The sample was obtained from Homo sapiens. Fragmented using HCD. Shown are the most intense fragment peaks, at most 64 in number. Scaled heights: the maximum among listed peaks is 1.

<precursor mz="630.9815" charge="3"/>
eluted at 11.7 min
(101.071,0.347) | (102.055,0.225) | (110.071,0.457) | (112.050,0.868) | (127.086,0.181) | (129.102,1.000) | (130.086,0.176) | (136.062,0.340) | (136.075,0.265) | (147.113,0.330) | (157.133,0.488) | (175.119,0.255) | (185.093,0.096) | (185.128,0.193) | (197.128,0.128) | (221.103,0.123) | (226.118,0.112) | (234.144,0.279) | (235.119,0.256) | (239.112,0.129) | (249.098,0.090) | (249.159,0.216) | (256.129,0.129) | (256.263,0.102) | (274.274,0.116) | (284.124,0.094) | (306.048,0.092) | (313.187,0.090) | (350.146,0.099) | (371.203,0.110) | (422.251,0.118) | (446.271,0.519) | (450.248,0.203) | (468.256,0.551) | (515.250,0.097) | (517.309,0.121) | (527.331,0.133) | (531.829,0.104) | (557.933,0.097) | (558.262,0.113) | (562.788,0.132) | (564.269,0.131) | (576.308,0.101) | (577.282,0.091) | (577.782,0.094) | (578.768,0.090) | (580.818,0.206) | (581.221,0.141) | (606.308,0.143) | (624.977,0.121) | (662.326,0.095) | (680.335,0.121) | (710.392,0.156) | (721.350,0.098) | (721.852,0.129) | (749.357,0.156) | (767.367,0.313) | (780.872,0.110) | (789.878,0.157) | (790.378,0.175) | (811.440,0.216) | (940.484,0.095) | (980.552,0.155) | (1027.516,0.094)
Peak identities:
y1-H2O 129.102
y4 468.256
a2 157.133
immonium H 110.071
immonium Q 101.071
y1 147.113
b7 767.367
y2 234.144
immonium E 102.055
y7 811.440
b4 450.248
b2 185.128
y1-NH3 130.086
y14++ iso1 790.378
y14++ 789.878
b7-H2O 749.357
y6 710.392
y11++ 606.308
y10++ 562.788
y13++ iso1 721.852
b6 680.335
precursor-H2O+++ 624.977
a4 422.251
y4-NH3++ 226.118
y14-H2O++ 780.872
y3 371.203
y13++ 721.350
b6-H2O 662.326
y8 940.484
y9 1027.516
b3 313.187
Possible peptides:
#1 ALQHTESPSETNKPHSK (99%)
PTMs: none | Chemical formula: C79H127N25O29 | Calculated mass: 1889.9232 Da | Precursor error: -0.3 ppm | Bond coverage: 13 of 16 | From protein: E3 ubiquitin-protein ligase TRIP12 (TRIP12, Q14669) | Protein positions: 94-110 | Taxon: Homo sapiens | Order not fixed by the main ion series: A1-L2, T5-E6, N12-K13